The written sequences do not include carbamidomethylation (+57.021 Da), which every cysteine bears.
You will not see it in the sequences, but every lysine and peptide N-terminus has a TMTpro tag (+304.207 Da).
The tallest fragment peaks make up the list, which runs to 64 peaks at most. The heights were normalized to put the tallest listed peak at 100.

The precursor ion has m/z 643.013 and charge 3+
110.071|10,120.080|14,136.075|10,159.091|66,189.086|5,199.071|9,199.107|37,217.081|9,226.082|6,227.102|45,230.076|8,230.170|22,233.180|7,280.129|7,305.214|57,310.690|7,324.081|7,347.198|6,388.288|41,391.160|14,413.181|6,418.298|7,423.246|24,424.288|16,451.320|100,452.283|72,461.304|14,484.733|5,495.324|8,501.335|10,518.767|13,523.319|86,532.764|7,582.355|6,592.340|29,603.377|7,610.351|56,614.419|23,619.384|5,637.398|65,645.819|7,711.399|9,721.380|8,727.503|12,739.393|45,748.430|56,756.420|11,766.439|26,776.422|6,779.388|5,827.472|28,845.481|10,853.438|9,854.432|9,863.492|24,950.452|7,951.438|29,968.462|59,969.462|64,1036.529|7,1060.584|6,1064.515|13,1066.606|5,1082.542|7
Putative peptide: unassigned

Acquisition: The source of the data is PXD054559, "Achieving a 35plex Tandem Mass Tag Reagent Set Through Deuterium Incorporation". The sample derives from Homo sapiens. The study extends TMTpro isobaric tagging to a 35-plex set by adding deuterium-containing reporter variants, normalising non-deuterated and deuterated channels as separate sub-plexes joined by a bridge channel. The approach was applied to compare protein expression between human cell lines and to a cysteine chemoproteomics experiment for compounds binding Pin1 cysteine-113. Experimental condition: material: cells. Digestion enzyme: trypsin. The spectra were recorded with HCD fragmentation.